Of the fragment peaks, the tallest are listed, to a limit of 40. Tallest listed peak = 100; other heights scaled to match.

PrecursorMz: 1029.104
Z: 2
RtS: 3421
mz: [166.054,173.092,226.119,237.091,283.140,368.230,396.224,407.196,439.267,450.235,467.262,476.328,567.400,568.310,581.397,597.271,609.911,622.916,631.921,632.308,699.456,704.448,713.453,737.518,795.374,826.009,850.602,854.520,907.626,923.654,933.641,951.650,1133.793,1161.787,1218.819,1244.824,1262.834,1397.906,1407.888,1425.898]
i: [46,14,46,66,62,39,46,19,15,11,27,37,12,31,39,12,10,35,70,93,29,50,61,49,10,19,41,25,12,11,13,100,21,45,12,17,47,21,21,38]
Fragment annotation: 951.65 is b3; 632.31 is y6; 631.92 is b6++; 237.09 is y2; 283.14 is int. PQG; 713.45 is b7++; 704.45 is b7-H2O++; 737.52 is b1; 1262.83 is b6; 226.12 is int. PQ; 166.05 is y1; 396.22 is int. PQGL; 1161.79 is b5; 850.60 is b2; 1425.90 is b7; 622.92 is b6-H2O++; 568.31 is y6-CH4SO; 467.26 is int. PQGLA; 854.52 is b10++; 1397.91 is a7; 1407.89 is b7-H2O; 1133.79 is a5; 826.01 is b9++; 407.20 is y4; 1244.82 is b6-H2O; 173.09 is y2-CH4SO; 933.64 is b3-H2O; 923.65 is a3; 795.37 is y7
Plausible peptides:
* [+304.2071]-K[+304.2071]LTPITYPQGLAM[+15.9949], confident, 99%
Mods: a TMTpro tag on the N-terminus, a TMTpro tag on K1 and oxidation on M13
Chemical formula: C82[13C]14H159N17[15N]4O25S
Calculated monoisotopic mass: 2056.1888 Da
Explained intensity: 83%
Bonds covered: 10 of 12
Species: Homo sapiens
Observed mass: 2056.193 Da

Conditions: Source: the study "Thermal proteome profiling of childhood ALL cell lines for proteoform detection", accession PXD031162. The sample under study is from Homo sapiens. Recorded for this sample: material: cells; health: childhood B cell precursor acute lymphoblastic leukemia; extract: soluble protein after heat treatment; fraction: 55. Proteolysis was carried out with trypsin. Fragment spectra were generated by HCD and measured on Q Exactive HF.